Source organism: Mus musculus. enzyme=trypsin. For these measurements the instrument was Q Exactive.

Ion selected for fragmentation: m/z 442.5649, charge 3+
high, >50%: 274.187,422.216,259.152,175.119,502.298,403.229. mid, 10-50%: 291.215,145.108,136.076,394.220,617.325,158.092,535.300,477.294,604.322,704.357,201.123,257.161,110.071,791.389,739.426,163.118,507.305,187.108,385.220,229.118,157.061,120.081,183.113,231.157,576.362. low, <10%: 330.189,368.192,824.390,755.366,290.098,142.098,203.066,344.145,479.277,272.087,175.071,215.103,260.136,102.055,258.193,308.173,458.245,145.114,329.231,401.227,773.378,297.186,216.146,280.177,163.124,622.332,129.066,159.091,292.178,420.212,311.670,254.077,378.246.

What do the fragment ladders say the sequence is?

Precursor (3+) at m/z 442.5649: neutral mass 1324.673 Da.

y ladder as read from the C-terminus, with water plus a proton (19.018) as the base:
y1 175.119: +156.101 = R
y2 274.187: +99.068 = V
y3 403.229: +129.042 = E
y4 502.298: +99.069 = V
y5 617.325: +115.027 = D
y6 704.357: +87.032 = S
y7 791.389: +87.032 = S
The gap from the last y ion to the whole peptide (MH+) is 534.29, which corresponds to a gap that this step does not resolve

The b series goes from the N-terminus, and its starting value is a proton (1.007):
b1 259.152: +258.145 = N with the terminal +144.10
b2 422.216: +163.064 = Y
b3 535.300: +113.084 = L/I
b4 622.332: +87.032 = S
b6 824.390: +202.058 = a gap (could be A + M, or D + S, in either order)

matched_peptide = [iTRAQ4plex]-NYLSSDVEVR; calculated_mass = 1324.674 Da. These steps cannot tell L from I.

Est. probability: 99%
Peak identities: {"274.187": "y2", "422.216": "b2", "259.152": "b1", "175.119": "y1", "502.298": "y4", "403.229": "y3", "145.108": "intact tag", "136.076": "immonium Y", "394.220": "a2", "617.325": "y5", "158.092": "y1-NH3", "535.300": "b3", "604.322": "b4-H2O", "704.357": "y6", "201.123": "internal-LS", "257.161": "y2-NH3", "791.389": "y7", "507.305": "a3", "187.108": "internal-DV-CO", "385.220": "y3-H2O", "229.118": "internal-VE", "157.061": "internal-SS-H2O", "183.113": "internal-LS-H2O", "231.157": "a1", "824.390": "b6", "290.098": "internal-SSD", "203.066": "internal-SD", "344.145": "internal-DVE", "272.087": "internal-SSD-H2O", "175.071": "internal-SS", "215.103": "internal-DV", "102.055": "immonium E", "773.378": "y7-H2O", "622.332": "b4"}